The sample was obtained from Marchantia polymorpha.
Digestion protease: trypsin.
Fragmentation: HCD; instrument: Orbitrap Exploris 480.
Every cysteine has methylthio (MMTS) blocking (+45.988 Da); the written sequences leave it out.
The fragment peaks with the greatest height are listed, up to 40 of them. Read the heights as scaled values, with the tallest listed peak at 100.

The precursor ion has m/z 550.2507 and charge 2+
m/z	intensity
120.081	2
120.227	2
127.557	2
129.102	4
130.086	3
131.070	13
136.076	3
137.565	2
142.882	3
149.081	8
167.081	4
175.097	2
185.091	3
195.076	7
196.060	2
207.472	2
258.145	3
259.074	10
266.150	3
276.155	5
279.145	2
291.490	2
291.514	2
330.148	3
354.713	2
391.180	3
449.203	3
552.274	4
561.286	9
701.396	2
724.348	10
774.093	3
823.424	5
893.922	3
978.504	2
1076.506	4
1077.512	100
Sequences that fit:
#1 EM(ox)VYGIDEK - confident
Modifications: oxidation on M2
Calculated mass: 1098.4903 Da
Explained intensity: 24%
Cleavages seen: 5 of 8
Taxon: Marchantia polymorpha
Stretches of unproven order: E1-M2, G5-I6, E8-K9
Matched peaks: y6+ = 724.348 | b2-H2O+ = 259.074 | y5+ = 561.286 | y7+ = 823.424 | y2+ = 276.155 | y1-H2O+ = 129.102 | y3+ = 391.180 | imm. Y = 136.076 | y2-H2O+ = 258.145 | y1-NH3+ = 130.086 | YGID internal = 449.203